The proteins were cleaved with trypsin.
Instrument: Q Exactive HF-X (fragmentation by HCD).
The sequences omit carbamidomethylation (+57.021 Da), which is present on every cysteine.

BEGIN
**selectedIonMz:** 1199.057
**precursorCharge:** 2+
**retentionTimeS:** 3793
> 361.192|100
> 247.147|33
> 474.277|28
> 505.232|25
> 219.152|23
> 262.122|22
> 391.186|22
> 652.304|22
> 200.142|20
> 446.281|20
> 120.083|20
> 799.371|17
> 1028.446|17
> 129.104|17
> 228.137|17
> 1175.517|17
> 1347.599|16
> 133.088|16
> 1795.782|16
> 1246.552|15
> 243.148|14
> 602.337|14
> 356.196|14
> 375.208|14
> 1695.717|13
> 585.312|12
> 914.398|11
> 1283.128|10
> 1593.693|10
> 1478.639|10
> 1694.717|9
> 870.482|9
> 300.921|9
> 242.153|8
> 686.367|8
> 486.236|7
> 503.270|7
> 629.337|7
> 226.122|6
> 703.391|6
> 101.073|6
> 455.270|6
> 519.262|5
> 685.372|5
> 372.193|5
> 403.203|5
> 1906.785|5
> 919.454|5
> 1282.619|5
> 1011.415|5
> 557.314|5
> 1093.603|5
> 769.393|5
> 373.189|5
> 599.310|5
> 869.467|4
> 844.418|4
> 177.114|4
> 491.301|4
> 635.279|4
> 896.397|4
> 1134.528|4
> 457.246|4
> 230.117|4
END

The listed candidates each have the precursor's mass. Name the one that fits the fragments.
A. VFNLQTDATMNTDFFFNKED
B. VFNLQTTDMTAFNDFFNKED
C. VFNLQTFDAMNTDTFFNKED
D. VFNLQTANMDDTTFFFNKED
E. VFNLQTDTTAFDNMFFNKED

B. b and y ions matched to peaks: 11 for A, 18 for B, 11 for C, 12 for D and 13 for E.

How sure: very high
Peak annotations: 391.186 [y3]; 505.232 [y4]; 652.304 [y5]; 799.371 [y6]; 914.398 [y7]; 1028.446 [y8]; 1175.517 [y9]; 1246.552 [y10]; 1347.599 [y11]; 1478.639 [y12]; 1694.717 [y14]; 1795.782 [y15]; 247.147 [b2]; 361.192 [b3]; 474.277 [b4]; 602.337 [b5]; 703.391 [b6]; 919.454 [b8]; 635.279 [y5-NH3]; 896.397 [y7-H2O]; 1011.415 [y8-NH3]; 1906.785 [y16-NH3]; 457.246 [b4-NH3]; 585.312 [b5-NH3]; 685.372 [b6-H2O]; 686.367 [b6-NH3]; 1134.528 [b10-NH3]; 219.152 [a2]; 446.281 [a4]; 200.142 [int NL-CO]; 228.137 [int NL]; 230.117 [int QT]; 242.153 [int LQ]; 243.148 [int NK]; 262.122 [int FN]; 356.196 [int NLQ]; 372.193 [int NKE]; 375.208 [int FNL]; 503.270 [int FNLQ]; 519.262 [int FNKE]; 101.073 [imm(Q)]; 120.083 [imm(F)]; 1695.717 [y14 isotope]